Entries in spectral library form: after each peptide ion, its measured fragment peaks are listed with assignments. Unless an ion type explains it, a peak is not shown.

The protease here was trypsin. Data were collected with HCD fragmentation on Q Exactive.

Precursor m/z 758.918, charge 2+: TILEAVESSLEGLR
143.118	7	internal AV-28
158.092	3	y1-17
159.076	4	internal EG-28
171.113	4	internal AV
173.128	4	internal SL-28
175.119	13	y1
187.071	4	internal EG
187.144	100	a2
197.128	4	b2-18
201.087	5	internal EA
201.123	6	internal SL
215.139	86	b2
229.118	3	internal VE
243.134	31	internal LE
300.155	4	internal EAV
310.212	3	b3-18
314.171	20	internal LEA
328.223	15	b3
345.225	16	y3
413.239	3	internal LEAV
439.256	3	b4-18
457.266	7	b4
474.267	5	y4
500.306	2	a5
510.292	7	b5-18
528.304	6	b5
587.352	5	y5
674.382	11	y6
761.414	32	y7
872.443	3	y8-18
890.458	56	y8
989.526	34	y9
1060.563	46	y10
1171.591	5	y11-18
1189.606	31	y11
1302.691	31	y12
Probability correct: 0.99

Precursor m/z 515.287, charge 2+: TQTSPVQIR
72.081	10	V immonium
74.061	85	a1
84.045	17	Q-17 immonium
86.097	22	L/I immonium
101.071	9	Q immonium
112.087	2	R-17 immonium
158.092	5	y1-17
169.133	5	internal PV-28
175.119	26	y1
185.092	5	internal SP
197.128	4	internal PV
202.118	10	a2
212.103	13	b2-18
213.087	10	b2-17
230.113	90	b2
288.202	7	y2
306.695	18	y5^2
313.150	6	b3-18
314.134	3	b3-17
325.187	8	internal PVQ
331.161	8	b3
399.234	3	y3-17
400.182	5	b4-18
416.261	10	y3
455.759	6	y8-18^2
506.284	4	precursor-18^2
595.355	5	y5-17
612.382	66	y5
699.414	45	y6
782.450	4	y7-18
800.461	100	y7
911.494	6	y8-17
Probability correct: 0.99

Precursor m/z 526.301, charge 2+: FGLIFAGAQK
84.045	3	Q-17 immonium
84.081	5	K-17 immonium
86.097	100	L/I immonium
101.071	4	Q immonium
120.081	61	F immonium
129.066	3	internal AG
129.102	8	y1-18
130.086	3	y1-17
143.118	2	internal GL-28
147.113	6	y1
171.112	1	internal GL
177.102	7	a2
199.180	9	internal LI-28
200.103	5	internal AQ
205.097	26	b2
227.175	3	internal LI
233.165	3	internal IF-28
257.124	2	internal GAQ
257.160	5	y2-18
258.144	7	y2-17
261.159	2	internal IF
275.171	7	y2
276.134	4	internal FAG
284.196	2	internal GLI
290.186	1	a3
311.171	1	y6^2
318.181	19	b3
328.160	3	internal AGAQ
346.208	4	y3
347.171	4	internal FAGA
386.201	1	y4-17
389.216	2	internal IFAG
403.229	11	y4
403.269	2	a4
431.265	1	b4
474.266	13	y5
604.308	1	y6-17
621.334	31	y6
734.418	14	y7
847.501	2	y8
904.523	6	y9
Probability correct: 0.99